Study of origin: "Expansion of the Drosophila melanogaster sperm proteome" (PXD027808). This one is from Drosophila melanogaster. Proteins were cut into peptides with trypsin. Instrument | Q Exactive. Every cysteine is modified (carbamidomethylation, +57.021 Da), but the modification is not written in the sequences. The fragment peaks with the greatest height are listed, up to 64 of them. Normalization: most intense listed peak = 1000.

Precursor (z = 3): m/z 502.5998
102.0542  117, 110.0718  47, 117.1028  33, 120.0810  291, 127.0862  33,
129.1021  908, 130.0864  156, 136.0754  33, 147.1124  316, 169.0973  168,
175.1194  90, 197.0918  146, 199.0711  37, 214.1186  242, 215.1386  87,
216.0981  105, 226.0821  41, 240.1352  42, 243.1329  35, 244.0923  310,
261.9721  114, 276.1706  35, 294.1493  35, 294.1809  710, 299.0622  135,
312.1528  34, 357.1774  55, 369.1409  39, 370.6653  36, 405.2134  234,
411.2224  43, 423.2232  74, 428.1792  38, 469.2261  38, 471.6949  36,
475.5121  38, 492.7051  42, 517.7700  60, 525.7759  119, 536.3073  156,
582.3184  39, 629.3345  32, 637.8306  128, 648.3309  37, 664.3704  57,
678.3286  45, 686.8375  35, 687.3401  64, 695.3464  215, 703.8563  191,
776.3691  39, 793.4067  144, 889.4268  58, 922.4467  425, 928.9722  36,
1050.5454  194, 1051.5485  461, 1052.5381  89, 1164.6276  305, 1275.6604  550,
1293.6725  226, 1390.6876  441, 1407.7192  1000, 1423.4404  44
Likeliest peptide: VNELKEEQLEFK (99%)
Mods: none; Theoretical neutral mass: 1504.7773 Da; Measured neutral mass: 1504.778 Da
Assignments: immonium E (102.0542); immonium F (120.0810); y1-H2O (129.1021); y1-NH3 (130.0864); y1 (147.1124); b2-NH3 (197.0918); b2 (214.1186); internal-EL-CO (215.1386); internal-NE-CO (216.0981); internal-NE-H2O (226.0821); internal-EL (243.1329); internal-NE (244.0923); y2-H2O (276.1706); y2 (294.1809); internal-NEL (357.1774); y3-H2O (405.2134); y3 (423.2232); y8++ (525.7759); y4 (536.3073); y9++ (582.3184); y10-H2O++ (637.8306); y5 (664.3704); y11-NH3++ (695.3464); y11++ (703.8563); y6 (793.4067); y7 (922.4467); y8 (1050.5454)